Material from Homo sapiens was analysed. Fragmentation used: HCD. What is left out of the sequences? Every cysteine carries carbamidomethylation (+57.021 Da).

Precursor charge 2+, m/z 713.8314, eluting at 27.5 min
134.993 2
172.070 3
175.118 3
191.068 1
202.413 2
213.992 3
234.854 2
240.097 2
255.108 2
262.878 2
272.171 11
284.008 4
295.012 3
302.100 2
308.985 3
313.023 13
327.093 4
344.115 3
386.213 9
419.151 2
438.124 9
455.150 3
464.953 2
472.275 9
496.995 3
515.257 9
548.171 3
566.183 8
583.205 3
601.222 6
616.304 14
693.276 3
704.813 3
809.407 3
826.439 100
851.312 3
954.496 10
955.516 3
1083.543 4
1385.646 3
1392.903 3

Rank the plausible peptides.
GNGDEQPLTENPR
Estimated confidence: 99%
Other contenders: nothing close

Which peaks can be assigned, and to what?
b2: 172.07
y1: 175.12
y2: 272.17
int(GDE): 302.10
b4-NH3: 327.09
b4: 344.12
y3: 386.21
b5-H2O: 455.15
y4: 515.26
b6-H2O: 583.21
b6: 601.22
y5: 616.30
prec-H2O^2+: 704.81
y7-NH3: 809.41
y7: 826.44
y8: 954.50
y9: 1083.54

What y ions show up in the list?
y1, y2, y3, y4, y5, y7, y8 and y9.

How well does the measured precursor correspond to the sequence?
The m/z calculates to 713.8315, so the error is -0.1 ppm.

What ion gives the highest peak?
You are looking at y7 at m/z 826.439, which corresponds to the last 7 residues (PLTENPR), charge 1+.

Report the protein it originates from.
Pro-opiomelanocortin (POMC, P01189), residues 63 to 75.